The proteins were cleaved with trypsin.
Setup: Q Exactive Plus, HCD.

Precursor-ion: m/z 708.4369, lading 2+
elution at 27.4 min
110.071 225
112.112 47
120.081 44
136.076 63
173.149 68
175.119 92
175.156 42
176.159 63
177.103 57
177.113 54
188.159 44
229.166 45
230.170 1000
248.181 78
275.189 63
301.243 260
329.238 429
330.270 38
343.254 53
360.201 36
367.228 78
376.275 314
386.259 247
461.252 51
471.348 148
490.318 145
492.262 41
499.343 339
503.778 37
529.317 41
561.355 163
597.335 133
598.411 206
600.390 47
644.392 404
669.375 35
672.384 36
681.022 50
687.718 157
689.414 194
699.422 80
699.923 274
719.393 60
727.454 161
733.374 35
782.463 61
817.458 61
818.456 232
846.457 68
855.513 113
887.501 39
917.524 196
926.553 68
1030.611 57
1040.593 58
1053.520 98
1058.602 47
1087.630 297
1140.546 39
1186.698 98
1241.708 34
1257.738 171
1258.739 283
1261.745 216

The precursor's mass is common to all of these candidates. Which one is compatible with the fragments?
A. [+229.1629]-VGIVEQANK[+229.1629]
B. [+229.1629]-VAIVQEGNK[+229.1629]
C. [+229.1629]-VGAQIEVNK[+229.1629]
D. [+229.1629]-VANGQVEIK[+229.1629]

A, peptide [+229.1629]-VGIVEQANK[+229.1629]. Matched b and y ions: 16 for A, 6 for B, 8 for C and 4 for D.

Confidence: 0.99
Fragment annotation:
cleaved tag 230.170
b_1+ 329.238
b_3+ 499.343
y_1+ 376.275
y_8+ 1087.630
prec-NH3++ 699.923
a_1+ 301.243
b_2+ 386.259
y_5+ 818.456
b_4+ 598.411
y_6+ 917.524
y_4+ 689.414
y_3+ 561.355
b_5+ 727.454
a_3+ 471.348
y_2+ 490.318
b_6+ 855.513
prec-H2O++ 699.422
b_7+ 926.553
b_8+ 1040.593
y_7+ 1030.611
y_4-NH3+ 672.384